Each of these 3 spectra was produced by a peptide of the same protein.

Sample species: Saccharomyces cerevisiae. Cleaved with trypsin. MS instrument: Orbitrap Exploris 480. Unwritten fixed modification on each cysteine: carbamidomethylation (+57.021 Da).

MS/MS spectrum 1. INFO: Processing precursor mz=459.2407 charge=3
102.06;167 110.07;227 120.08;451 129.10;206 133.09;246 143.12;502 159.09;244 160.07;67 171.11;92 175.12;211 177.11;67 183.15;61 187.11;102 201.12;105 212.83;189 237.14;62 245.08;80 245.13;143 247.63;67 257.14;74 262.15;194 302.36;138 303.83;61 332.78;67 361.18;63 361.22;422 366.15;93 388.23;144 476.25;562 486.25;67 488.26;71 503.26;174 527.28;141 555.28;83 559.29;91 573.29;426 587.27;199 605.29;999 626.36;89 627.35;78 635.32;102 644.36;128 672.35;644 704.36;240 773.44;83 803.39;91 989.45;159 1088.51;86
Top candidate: KSIEDVVEDVSR (prob. 99%)
Explained peaks: Imm-E (102.06), y1+ (175.12), int. VS (187.11), int. SI (201.12), int. ED (245.08), y2-NH3+ (245.13), y2+ (262.15), y3+ (361.22), y4+ (476.25), b5-H2O+ (555.28), b5+ (573.29), y5-H2O+ (587.27), y5+ (605.29), a6+ (644.36), b6+ (672.35), y6+ (704.36)

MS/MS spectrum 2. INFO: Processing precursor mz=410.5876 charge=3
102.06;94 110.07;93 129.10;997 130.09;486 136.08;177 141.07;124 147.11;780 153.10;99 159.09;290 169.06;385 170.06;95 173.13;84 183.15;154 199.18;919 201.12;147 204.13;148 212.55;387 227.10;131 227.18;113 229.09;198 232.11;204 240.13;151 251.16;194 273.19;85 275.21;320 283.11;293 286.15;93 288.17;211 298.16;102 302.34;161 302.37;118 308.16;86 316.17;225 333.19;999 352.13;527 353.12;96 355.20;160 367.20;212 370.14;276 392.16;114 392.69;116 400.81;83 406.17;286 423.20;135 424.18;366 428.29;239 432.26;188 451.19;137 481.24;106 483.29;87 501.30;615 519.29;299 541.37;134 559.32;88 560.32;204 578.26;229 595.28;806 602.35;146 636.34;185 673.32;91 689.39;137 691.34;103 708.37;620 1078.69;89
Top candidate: KVLSLSTPEKK (prob. 99%)
Explained peaks: Imm-E (102.06), y1-H2O+ (129.10), y1-NH3+ (130.09), y1+ (147.11), y4++ (251.16), y2+ (275.21), b4+ (428.29), y4-H2O+ (483.29), y4+ (501.30), b5+ (541.37), y5+ (602.35), y6+ (689.39)
Apparently also in the isolation window: LLNNYGK (2+, m/z 411.23): y2+ (204.13), b2+ (227.18), y3+ (367.20), y4+ (481.24), y5+ (595.28), y6+ (708.37)

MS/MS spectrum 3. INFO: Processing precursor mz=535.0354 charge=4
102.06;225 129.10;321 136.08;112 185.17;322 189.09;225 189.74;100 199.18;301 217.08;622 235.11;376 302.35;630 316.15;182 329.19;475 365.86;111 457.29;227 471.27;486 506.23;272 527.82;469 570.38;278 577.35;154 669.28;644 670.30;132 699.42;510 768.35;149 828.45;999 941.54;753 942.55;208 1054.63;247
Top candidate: DFKDYVSEVIIEELKGPR (prob. 99%)
Explained peaks: Imm-E (102.06), Imm-Y (136.08), int. SE-CO (189.09), int. SE (217.08), a2+ (235.11), int. VSE (316.15), y3+ (329.19), y4+ (457.29), y8++ (471.27), b4+ (506.23), y9++ (527.82), y5+ (570.38), y10++ (577.35), b5+ (669.28), y6+ (699.42), b6+ (768.35), y7+ (828.45), y8+ (941.54), y9+ (1054.63)

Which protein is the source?
Tryptophan--tRNA ligase, mitochondrial (MSW1, P04803).

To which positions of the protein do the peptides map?
KVLSLSTPEKK (234-244), KSIEDVVEDVSR (304-315), DFKDYVSEVIIEELKGPR (321-338).

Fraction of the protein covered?
They cover 41 of 379 residues (11%).